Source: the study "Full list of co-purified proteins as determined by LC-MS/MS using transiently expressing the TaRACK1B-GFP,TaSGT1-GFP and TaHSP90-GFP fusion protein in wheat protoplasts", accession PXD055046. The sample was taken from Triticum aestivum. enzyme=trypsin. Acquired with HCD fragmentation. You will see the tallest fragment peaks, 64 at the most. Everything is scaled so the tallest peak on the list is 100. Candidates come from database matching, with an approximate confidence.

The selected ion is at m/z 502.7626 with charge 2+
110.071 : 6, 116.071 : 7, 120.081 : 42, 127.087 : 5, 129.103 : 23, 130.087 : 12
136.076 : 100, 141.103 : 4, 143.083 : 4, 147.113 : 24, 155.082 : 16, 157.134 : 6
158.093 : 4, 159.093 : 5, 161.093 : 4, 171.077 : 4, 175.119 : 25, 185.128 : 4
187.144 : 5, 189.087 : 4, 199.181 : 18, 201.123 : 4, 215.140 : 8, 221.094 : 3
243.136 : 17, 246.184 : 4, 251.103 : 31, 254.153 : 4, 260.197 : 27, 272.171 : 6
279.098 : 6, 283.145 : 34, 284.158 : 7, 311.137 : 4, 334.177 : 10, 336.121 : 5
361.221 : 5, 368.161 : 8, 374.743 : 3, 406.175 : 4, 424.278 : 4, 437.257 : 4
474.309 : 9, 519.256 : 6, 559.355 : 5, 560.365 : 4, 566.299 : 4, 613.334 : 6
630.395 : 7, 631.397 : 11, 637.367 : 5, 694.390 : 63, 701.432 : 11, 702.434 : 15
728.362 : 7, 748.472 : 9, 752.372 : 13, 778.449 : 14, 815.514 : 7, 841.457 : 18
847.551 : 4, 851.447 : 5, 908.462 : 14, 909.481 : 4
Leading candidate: YFGYLVSR
Chance of being right: 0.99
Close rivals: none
Mods: none | Chemical formula: C49H69N11O12 | Calculated monoisotopic mass: 1003.5127 Da | Precursor mass error: -2.1 ppm | Matched intensity: 44% | Cleavages seen: 6 of 7 | Precursor neutral mass: 1003.511 Da
Annotation:
| m/z | ion |
|---|---|
| 136.076 | Imm-Y |
| 694.390 | y6 |
| 120.081 | Imm-F |
| 283.145 | a2 |
| 175.119 | y1 |
| 841.457 | y7 |
| 334.177 | internal GYL |
| 474.309 | y4 |
| 368.161 | b3 |
| 361.221 | y3 |
| 637.367 | y5 |
| 311.137 | b2 |
| 158.093 | y1-NH3 |
| 221.094 | internal GY |